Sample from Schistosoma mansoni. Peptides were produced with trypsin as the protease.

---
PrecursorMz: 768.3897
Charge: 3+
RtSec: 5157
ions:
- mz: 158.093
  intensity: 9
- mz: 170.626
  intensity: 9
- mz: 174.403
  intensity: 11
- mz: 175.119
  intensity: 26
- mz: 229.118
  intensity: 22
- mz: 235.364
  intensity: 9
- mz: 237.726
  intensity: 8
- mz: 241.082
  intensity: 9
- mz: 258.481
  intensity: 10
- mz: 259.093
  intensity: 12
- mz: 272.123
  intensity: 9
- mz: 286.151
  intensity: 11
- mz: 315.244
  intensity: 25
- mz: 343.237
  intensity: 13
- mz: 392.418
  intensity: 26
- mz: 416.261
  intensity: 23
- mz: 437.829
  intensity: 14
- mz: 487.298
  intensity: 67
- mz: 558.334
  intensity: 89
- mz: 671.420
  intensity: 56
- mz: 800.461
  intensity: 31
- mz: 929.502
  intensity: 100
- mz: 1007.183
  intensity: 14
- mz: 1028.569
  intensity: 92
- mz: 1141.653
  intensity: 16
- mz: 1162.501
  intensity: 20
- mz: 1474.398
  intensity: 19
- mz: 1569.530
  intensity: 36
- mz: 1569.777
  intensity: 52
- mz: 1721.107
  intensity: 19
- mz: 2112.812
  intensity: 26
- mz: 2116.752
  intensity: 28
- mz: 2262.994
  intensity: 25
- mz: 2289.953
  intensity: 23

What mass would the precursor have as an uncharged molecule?
A neutral mass of 2302.147 Da follows from (m/z − 1.00728) × 3.

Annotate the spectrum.
y8 929.50; y9 1028.57; y5 558.33; y4 487.30; y6 671.42; y7 800.46; y1 175.12; y3 416.26; int. VE 229.12; b11 1162.50; y10 1141.65; int. EE 259.09; y2-NH3 286.15; int. EE-H2O 241.08; y1-NH3 158.09; b3 272.12

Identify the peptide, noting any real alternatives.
{"DGVSEGQFENVLVEELAAIQR": "99%"}

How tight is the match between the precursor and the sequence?
Error +1.4 ppm vs. calculated m/z 768.3886.